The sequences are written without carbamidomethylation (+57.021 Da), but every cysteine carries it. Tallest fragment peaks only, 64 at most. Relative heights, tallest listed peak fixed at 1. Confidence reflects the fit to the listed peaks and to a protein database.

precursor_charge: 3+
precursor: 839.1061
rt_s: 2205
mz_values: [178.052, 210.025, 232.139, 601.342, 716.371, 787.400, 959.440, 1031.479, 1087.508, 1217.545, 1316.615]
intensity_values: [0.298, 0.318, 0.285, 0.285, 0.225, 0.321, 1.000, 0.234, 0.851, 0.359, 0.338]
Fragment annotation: y2 232.139, y5 601.342, y6 716.371, y7 787.400, y9 959.440, y11 1087.508
Match: KAVITKDETTIVEGAGDADQIQGR
P(correct): 90%
Modified residues: none | Elemental formula: C105H179N31O40 | Precursor mass error: +1.6 ppm | Explained intensity: 66% | Bond coverage: 6 of 23 | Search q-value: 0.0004 | Taxon: Amycolatopsis mediterranei

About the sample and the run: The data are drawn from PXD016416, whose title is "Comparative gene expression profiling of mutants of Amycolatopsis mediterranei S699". The sample material stems from Amycolatopsis mediterranei S699. Proteolysis was carried out with trypsin. Tandem mass spectra were obtained on Q Exactive.